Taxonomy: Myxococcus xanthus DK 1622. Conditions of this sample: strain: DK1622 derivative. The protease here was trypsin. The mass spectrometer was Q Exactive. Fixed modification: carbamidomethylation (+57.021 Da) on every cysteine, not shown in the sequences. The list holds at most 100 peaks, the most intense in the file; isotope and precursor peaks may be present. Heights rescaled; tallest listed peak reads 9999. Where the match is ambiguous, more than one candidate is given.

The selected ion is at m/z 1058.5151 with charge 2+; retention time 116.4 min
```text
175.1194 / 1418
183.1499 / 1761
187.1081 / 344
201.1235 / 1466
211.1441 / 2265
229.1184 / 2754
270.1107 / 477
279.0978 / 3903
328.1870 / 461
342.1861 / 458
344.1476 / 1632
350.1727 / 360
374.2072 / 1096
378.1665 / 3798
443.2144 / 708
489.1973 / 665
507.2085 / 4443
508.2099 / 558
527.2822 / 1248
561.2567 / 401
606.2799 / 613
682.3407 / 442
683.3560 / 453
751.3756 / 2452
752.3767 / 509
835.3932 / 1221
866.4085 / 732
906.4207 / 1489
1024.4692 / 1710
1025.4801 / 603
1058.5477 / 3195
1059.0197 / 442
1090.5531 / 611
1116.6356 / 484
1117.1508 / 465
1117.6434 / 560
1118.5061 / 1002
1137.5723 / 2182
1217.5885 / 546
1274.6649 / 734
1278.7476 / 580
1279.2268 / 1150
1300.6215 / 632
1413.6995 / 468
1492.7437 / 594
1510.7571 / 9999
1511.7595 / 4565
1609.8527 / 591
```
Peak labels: 183.1499 PL-CO internal, 201.1235 LS internal, 211.1441 PL internal, 229.1184 VE internal, 279.0978 b2, 328.1870 VEV internal, 344.1476 DVE internal, 350.1727 a3, 374.2072 PLY internal, 378.1665 b3, 443.2144 DVEV internal, 489.1973 b4-H2O, 507.2085 b4, 508.2099 b4 iso1, 606.2799 b5, 751.3756 y6, 752.3767 y6 iso1, 866.4085 y7, 1024.4692 y9, 1025.4801 y9 iso1, 1137.5723 y10, 1300.6215 y11, 1413.6995 y12, 1492.7437 y13-H2O, 1510.7571 y13, 1511.7595 y13 iso1, 1609.8527 y14
Sequences that fit:
  YDVEVPLYLSADWGDVFK: high
Chemical formula: C101H142N20O30 | Calculated mass: 2115.0201 Da | Precursor mass error: -2.1 ppm | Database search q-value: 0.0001 | Neutral mass: 2115.016 Da